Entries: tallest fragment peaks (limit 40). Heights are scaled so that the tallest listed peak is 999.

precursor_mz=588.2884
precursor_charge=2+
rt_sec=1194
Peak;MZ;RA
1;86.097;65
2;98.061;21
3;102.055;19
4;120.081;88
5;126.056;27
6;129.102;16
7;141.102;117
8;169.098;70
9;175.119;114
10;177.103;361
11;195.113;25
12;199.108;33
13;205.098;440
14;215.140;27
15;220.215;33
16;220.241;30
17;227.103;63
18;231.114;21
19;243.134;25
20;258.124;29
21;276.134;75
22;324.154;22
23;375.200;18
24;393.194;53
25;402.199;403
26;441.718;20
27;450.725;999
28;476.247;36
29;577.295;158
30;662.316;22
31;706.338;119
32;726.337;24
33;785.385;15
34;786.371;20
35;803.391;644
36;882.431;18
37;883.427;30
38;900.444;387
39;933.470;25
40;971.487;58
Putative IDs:
  GFAPPETTAER - very strong, 99%
Mods: none
Molecular formula: C51H78N14O18
Bond coverage: 8 of 10
Precursor neutral mass: 1174.562 Da
Stretches of unproven order: G1-F2, A9-E10
Marked peaks: 102.055 imm. E; 120.081 imm. F; 141.102 internal AP-CO; 169.098 internal AP; 175.119 y(1); 177.103 a(2); 195.113 internal PP; 199.108 internal PE-CO; 205.098 b(2); 227.103 internal PE; 258.124 b(3)-H2O; 276.134 b(3); 324.154 internal PPE; 375.200 y(3); 393.194 y(7)-H2O 2+; 402.199 y(7) 2+; 441.718 y(8)-H2O 2+; 450.725 y(8) 2+; 476.247 y(4); 577.295 y(5); 706.338 y(6); 785.385 y(7)-H2O; 786.371 y(7)-NH3; 803.391 y(7); 882.431 y(8)-H2O; 900.444 y(8); 971.487 y(9)

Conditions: Source species: Toxoplasma gondii RH. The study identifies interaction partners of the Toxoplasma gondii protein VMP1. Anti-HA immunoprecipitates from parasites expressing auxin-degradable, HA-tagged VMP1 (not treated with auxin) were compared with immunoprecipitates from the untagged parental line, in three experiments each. Recorded for this sample: strain: RH TIR1; material: tachyzoites grown in human foreskin fibroblasts; genotype: VMP1 auxin-inducible degron, HA-tagged; treatment: no auxin (IAA); time: 48 h post-infection; extract: anti-HA immunoprecipitate. The digestion used trypsin. Spectra were recorded on Q Exactive HF using HCD fragmentation.